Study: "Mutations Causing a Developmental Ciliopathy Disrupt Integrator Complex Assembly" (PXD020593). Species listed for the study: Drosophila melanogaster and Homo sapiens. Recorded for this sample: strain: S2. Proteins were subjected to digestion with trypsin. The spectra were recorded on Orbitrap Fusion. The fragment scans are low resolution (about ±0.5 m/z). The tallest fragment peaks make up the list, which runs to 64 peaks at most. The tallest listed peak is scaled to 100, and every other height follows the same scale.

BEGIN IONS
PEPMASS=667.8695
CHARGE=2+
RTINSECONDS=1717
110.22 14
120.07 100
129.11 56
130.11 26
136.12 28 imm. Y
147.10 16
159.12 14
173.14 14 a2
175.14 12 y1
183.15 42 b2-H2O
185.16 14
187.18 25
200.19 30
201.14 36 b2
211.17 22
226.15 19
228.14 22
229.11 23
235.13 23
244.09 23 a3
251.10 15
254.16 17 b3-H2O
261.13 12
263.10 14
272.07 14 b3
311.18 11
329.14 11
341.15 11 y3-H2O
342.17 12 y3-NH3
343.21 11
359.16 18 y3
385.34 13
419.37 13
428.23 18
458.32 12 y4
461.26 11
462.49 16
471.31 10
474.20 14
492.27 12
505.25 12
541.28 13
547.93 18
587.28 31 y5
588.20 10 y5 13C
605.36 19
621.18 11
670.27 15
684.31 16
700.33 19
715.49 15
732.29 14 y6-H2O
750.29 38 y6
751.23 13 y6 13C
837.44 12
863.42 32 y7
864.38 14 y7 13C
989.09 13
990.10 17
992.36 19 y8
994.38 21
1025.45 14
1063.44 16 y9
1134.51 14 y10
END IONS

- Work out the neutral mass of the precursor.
  M = (m/z − 1.00728) × 2 = 1333.724 Da.

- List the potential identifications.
  LSAAEIYEVALR
Reliability: very strong, 99%

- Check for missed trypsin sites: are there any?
  None.